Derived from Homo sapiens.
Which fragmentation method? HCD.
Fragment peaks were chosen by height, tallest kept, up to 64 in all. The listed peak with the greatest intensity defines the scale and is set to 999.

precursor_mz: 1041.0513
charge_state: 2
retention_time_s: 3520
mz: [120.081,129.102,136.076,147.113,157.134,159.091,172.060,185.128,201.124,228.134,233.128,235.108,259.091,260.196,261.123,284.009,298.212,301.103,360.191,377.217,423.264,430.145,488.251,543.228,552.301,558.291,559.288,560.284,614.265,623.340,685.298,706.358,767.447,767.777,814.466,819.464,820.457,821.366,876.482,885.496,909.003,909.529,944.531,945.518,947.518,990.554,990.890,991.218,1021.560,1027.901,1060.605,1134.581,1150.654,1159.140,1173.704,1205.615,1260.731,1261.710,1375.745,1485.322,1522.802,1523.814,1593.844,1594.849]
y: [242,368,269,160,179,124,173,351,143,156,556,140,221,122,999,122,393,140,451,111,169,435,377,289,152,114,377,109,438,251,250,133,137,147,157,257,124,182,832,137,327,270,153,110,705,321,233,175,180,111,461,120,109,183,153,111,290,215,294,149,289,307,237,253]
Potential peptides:
  PYVQAFDSLLAGPVAEYLK (99%)
Bonds covered: 15 of 18 | Protein match: Adenylyl cyclase-associated protein 1 (CAP1, Q01518) | Taxon: Homo sapiens | Measured neutral mass: 2080.088 Da | Order not shown by the fragments: P1-Y2, S8-L9, P13-V14
Identified fragments: 147.113 [y1 +K]; 260.196 [y2 +L]; 423.264 [y3 +Y]; 552.301 [y4 +E]; 623.340 [y5 +A]; 819.464 [y7 +PV]; 876.482 [y8 +G]; 947.518 [y9 +A]; 1060.605 [y10 +L]; 1260.731 [y12 +SL]; 1375.745 [y13 +D]; 1522.802 [y14 +F]; 1593.844 [y15 +A]; 261.123 [b2 +PY]; 360.191 [b3 +V]; 488.251 [b4 +Q]; 559.288 [b5 +A]; 706.358 [b6 +F]; 1134.581 [b10]; 1205.615 [b11 +A]; 129.102 [y1-H2O]; 233.128 [a2]; 157.134 [internal-LA-CO]; 185.128 [internal-LA]; 201.124 [internal-SL]; 228.134 [internal-VQ]; 298.212 [internal-LLA]; 120.081 [F immonium]; 136.076 [Y immonium]; 1523.814 [y14 M+1]; 1594.849 [y15 M+1]